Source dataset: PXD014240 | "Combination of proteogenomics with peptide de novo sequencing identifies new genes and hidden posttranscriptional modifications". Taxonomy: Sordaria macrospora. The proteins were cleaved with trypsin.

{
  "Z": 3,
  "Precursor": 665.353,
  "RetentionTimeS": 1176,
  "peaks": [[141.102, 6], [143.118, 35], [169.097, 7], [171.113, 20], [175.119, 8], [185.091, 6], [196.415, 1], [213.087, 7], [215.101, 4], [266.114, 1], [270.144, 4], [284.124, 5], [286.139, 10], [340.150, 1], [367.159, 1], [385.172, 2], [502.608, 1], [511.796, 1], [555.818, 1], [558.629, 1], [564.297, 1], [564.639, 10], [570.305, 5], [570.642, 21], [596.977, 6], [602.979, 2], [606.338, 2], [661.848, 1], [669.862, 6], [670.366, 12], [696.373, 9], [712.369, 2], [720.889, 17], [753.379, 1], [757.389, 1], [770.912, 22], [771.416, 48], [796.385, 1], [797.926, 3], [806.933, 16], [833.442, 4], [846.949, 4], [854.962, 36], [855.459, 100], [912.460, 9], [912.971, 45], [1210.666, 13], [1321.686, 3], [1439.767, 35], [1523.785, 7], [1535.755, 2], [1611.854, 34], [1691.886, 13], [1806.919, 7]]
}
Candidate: AVDPATTQTSGLRPSTHVR [99%]
Molecular formula: C83H140N28O29; Monoisotopic mass: 1993.0341 Da; Cleavages seen: 10 of 18; From protein: histidine kinase (SMACR_00616, A0A8S8ZHC5); Species: Sordaria macrospora; Measured neutral mass: 1993.037 Da; Residues whose order the peaks leave open: A1-V2, T9-S10, G11-R13, P14-V18
Marked peaks: 175.119 = y1 +R | 696.373 = y6 | 511.796 = y9²⁺ +GLR | 1210.666 = y11 +TS | 669.862 = y12²⁺ +Q | 1439.767 = y13 +T | 770.912 = y14²⁺ +T | 1611.854 = y15 +A | 854.962 = y16²⁺ +P | 570.305 = y16³⁺ | 171.113 = b2 +AV | 286.139 = b3 +D | 1321.686 = y12-NH3 | 1523.785 = y14-NH3 | 797.926 = y15-NH3²⁺ | 1691.886 = y16-NH3 | 1806.919 = y17-NH3 | 143.118 = a2 | 141.102 = int(PA-CO) | 169.097 = int(PA) | 185.091 = int(PS) | 213.087 = int(DP) | 215.101 = int(VD) | 270.144 = int(PAT) | 284.124 = int(DPA) | 385.172 = int(DPAT)